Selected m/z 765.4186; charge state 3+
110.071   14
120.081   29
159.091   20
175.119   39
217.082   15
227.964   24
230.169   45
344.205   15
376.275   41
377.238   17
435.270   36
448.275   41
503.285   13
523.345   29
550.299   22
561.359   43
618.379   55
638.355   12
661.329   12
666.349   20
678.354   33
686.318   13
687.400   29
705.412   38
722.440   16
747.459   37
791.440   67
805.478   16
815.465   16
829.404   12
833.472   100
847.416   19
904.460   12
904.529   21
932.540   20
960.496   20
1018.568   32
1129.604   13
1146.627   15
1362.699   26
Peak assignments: y1 (175.12), y3 (435.27), y4 (550.30), y5 (678.35), y6 (791.44), y7 (904.53), y8 (1018.57), y9 (1146.63), y11 (1362.70), b1 (377.24), b2 (448.28), b3 (561.36), b4 (618.38), b5 (705.41), b6 (833.47), b7 (932.54), y5-17 (661.33), y9-17 (1129.60), b5-18 (687.40), b6-18 (815.47), a6 (805.48), int. SE (217.08), immonium F (120.08), tag ion (230.17)
Candidate: (+229.16)-FAIGSQVSEQNILQDFLR (0.99)
Molecular formula: C100[13C]4H165N26[15N]O31; Matched intensity: 71%; Cleavages seen: 15 of 17; Neutral mass: 2293.234 Da

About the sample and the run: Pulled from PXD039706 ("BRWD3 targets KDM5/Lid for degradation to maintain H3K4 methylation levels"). Sample: Drosophila melanogaster. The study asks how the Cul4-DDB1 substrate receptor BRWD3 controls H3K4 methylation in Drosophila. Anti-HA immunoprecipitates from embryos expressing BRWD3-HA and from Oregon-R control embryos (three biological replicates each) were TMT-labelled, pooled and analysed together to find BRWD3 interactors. Sample conditions: material: embryos; time: 18-24 h after egg laying; extract: anti-HA immunoprecipitation; mixed conditions: BRWD3-HA IP and Oregon-R control IP, 3 replicates each. Protein cleavage by trypsin. The spectra come from Orbitrap Fusion, and fragmentation was by HCD.